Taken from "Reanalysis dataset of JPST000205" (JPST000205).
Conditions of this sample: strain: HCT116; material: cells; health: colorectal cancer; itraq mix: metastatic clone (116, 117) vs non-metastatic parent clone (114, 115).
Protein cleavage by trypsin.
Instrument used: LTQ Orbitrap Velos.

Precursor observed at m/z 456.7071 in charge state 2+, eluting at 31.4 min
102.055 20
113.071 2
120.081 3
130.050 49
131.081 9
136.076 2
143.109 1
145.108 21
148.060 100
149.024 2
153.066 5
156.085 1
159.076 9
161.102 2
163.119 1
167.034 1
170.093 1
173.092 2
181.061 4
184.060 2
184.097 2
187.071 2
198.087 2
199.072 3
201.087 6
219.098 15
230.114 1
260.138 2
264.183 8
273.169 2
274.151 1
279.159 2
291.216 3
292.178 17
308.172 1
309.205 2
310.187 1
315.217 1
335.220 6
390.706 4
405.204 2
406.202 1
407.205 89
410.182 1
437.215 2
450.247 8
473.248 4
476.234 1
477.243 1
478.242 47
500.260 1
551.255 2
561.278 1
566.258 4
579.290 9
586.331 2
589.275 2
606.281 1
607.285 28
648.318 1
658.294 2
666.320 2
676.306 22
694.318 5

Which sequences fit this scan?
(+144.10)-FDAESAE 99%

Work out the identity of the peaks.
- y(1), 148.06
- y(2), 219.10
- b(1), 292.18
- b(2), 407.21
- b(3), 478.24
- b(4), 607.29
- b(5), 694.32
- y(1)-H2O, 130.05
- y(2)-H2O, 201.09
- b(4)-H2O, 589.28
- b(5)-H2O, 676.31
- a(1), 264.18
- a(3), 450.25
- a(4), 579.29
- a(5), 666.32
- internal SA-CO, 131.08
- internal SA, 159.08
- internal DA, 187.07
- E immonium, 102.06
- F immonium, 120.08
- intact tag, 145.11

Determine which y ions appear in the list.
y1 and y2.

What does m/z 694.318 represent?
That peak, m/z 694.318, is b(5): the first 5 residues (FDAES), charge 1+.

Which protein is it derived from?
Required for excision 1-B domain-containing protein (REX1BD, Q96EN9), residues 195 to 201.

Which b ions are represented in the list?
b1, b2, b3, b4 and b5.